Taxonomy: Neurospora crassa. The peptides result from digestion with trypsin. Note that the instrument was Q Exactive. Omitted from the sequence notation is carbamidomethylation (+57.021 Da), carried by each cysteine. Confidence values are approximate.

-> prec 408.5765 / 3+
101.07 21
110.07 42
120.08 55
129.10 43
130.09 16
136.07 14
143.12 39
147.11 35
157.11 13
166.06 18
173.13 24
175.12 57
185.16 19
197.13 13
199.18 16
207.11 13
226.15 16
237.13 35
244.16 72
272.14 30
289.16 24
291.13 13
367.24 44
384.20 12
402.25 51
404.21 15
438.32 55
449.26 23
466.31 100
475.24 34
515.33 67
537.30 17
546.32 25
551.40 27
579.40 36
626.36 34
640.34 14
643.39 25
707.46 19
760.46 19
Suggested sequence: GGIVHFE[Methyl]ILPK - very low
Peak annotations: 110.07 imm. H, 120.08 imm. F, 129.10 y1-H2O, 130.09 y1-NH3, 147.11 y1, 226.15 y2-H2O, 244.16 y2, 384.20 int(VHF), 404.21 int(FE[Methyl]I), 449.26 y7 2+, 760.46 y6